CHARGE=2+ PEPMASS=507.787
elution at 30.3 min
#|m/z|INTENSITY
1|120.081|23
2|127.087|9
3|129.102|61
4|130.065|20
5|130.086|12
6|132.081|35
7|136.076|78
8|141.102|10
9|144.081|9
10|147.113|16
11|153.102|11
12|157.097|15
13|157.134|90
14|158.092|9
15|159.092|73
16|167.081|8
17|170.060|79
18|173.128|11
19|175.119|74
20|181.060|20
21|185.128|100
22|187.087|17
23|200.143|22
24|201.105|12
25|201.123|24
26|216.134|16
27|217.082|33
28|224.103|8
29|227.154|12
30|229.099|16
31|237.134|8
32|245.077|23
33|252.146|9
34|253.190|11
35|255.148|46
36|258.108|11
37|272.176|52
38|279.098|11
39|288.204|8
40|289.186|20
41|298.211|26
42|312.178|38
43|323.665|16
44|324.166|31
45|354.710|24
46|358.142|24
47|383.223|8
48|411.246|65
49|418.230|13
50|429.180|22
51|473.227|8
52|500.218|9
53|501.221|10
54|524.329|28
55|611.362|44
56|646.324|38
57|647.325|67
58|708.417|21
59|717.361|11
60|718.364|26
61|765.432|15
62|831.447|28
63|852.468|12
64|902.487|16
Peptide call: IALAPMEAAK [high, 99%]
Calculated monoisotopic mass: 1013.5580 Da | Matched intensity: 28% | Backbone bonds with an ion: 6 of 9 | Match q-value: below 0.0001 | Organism: Mus musculus | Residues the ladder does not order: I1-A2, P5-M6
What each peak is: 129.102 is y1-H2O | 130.086 is y1-NH3 | 147.113 is y1 | 157.134 is a2 | 185.128 is b2 | 201.123 is y2-NH3 | 289.186 is y3 | 298.211 is b3 | 323.665 is y6^2 | 358.142 is internal PME | 418.230 is y4 | 429.180 is internal APME | 500.218 is internal PMEAA | 646.324 is y6 | 717.361 is y7

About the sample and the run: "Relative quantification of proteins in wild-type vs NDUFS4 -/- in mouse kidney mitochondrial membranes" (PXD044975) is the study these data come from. This sample is of Mus musculus origin. Conditions of this sample: material: kidney mitochondrial membranes; genotype: wild type; health: healthy; time: age 4-5 weeks. Proteins were cut into peptides with trypsin. Acquired on Q Exactive HF with HCD.